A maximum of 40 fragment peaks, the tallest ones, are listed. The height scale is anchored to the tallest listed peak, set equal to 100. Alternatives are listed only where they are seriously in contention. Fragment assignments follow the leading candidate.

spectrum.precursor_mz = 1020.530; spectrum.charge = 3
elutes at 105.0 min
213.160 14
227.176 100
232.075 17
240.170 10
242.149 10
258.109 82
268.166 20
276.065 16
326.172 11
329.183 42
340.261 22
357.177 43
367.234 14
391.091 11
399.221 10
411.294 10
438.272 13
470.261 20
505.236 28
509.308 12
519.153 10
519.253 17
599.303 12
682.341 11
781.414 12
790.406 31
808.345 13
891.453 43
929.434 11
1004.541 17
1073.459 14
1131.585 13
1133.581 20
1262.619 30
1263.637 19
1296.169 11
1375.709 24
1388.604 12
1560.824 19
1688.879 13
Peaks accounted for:
m/z 213.160: int(VL)
m/z 258.109: b3
m/z 329.183: a4
m/z 357.177: b4
m/z 399.221: int(ADVL)
m/z 470.261: b5
m/z 519.253: y4
m/z 599.303: b6
m/z 682.341: b7-H2O
m/z 781.414: b8-H2O
m/z 790.406: y7
m/z 891.453: y8
m/z 1004.541: y9
m/z 1133.581: y10
m/z 1262.619: y11
m/z 1375.709: y12
m/z 1560.824: y14
m/z 1688.879: y15
Interpretation: AADVLETVTGTVDVQGKIEEITGTINTER (0.90)
Calculated mass: 3058.5670 Da; Share of listed intensity explained: 54%; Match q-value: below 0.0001

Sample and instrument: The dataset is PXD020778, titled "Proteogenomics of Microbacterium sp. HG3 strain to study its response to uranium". Sample origin: Microbacterium sp. Sample details: strain: HG3. Protease used: trypsin. Data acquired on Q Exactive HF.